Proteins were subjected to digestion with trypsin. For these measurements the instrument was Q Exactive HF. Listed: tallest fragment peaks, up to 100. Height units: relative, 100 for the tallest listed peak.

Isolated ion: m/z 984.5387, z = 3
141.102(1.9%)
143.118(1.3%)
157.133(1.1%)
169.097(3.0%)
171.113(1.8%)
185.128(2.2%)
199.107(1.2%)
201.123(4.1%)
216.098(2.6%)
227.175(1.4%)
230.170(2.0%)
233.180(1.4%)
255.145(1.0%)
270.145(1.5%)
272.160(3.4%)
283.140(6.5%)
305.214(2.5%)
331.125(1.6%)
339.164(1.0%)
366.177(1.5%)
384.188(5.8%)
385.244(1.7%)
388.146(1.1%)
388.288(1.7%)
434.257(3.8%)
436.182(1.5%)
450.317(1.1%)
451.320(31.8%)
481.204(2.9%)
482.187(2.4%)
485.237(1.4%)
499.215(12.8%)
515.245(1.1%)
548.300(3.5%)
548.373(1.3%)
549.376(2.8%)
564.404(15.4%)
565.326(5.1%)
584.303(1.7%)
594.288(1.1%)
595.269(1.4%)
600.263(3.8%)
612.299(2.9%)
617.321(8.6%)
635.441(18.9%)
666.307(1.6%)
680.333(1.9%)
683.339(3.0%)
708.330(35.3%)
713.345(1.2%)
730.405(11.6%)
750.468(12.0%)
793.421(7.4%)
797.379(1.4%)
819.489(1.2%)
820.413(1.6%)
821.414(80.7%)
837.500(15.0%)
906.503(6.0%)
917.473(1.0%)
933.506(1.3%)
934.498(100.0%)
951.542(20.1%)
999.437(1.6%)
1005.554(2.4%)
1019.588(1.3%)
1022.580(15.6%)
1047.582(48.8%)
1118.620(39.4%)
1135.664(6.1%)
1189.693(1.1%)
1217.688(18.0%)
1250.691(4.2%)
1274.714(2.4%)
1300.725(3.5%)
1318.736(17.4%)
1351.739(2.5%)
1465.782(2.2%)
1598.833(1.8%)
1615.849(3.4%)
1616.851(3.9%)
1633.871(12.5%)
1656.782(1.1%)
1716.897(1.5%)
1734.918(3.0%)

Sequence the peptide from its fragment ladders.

From precursor m/z 984.5387 and charge 3+, the neutral mass comes to 2950.594 Da.

y-ion ladder, read starting at the C-terminus, from H2O plus a proton (19.018):
y1 451.320: +432.302 = K(+304.21)
y2 564.404: +113.084 = L/I
y3 635.441: +71.037 = A
y4 750.468: +115.027 = D
y5 837.500: +87.032 = S
y6 951.542: +114.042 = N
y7 1022.580: +71.038 = A
y8 1135.664: +113.084 = L/I
y9 1250.691: +115.027 = D
y10 1351.739: +101.048 = T
y11 1465.782: +114.043 = N
y13 1633.871: +168.089 = maybe A + P; order not shown
y14 1734.918: +101.047 = T
Step from the last y ion to MH+: 1216.68 = a gap, not read here

Here is the b series, read from the N-terminus and starting from a proton (1.007):
b1 434.257: +433.250 = E with the terminal +304.21
b2 548.300: +114.043 = N
b3 708.330: +160.030 = C(+57.02)
b4 821.414: +113.084 = L/I
b5 934.498: +113.084 = L/I
b6 1047.582: +113.084 = L/I
b7 1118.620: +71.038 = A
b8 1217.688: +99.068 = V
b9 1318.736: +101.048 = T

Combined: [+304.2071]-ENC[+57.0215]LLLAVT{168.089}NTDLANSDALK[+304.2071]. These steps give only the mass of each gap. Any L could be I.

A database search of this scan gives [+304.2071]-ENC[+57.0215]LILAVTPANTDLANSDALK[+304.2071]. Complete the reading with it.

168.089: PA, 168.090 by calculation
The peptide's calculated mass is 2950.593 Da.

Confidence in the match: almost certain
Interpreted peaks:
141.102,PA-28 internal
143.118,AV-28 internal
157.133,LA-28 internal
169.097,PA internal
171.113,AV internal
185.128,LA internal
199.107,TP internal
201.123,VT internal
216.098,NT internal
227.175,LI internal
270.145,TPA internal
272.160,AVT internal
283.140,PAN internal
305.214,cleaved tag
331.125,NTD internal
384.188,TPAN internal
385.244,LAVT internal
388.146,ANSD internal
434.257,b1
451.320,y1
499.215,PANTD internal
548.300,b2
564.404,y2
612.299,PANTDL internal
635.441,y3
680.333,a3
708.330,b3
750.468,y4
793.421,a4
819.489,y5-18
821.414,b4
837.500,y5
906.503,a5
917.473,b5-17
934.498,b5
951.542,y6
1005.554,y7-17
1019.588,a6
1022.580,y7
1047.582,b6
1118.620,b7
1135.664,y8
1189.693,a8
1217.688,b8
1250.691,y9
1300.725,b9-18
1318.736,b9
1351.739,y10
1465.782,y11
1615.849,y13-18
1616.851,y13-17
1633.871,y13
1716.897,y14-18
1734.918,y14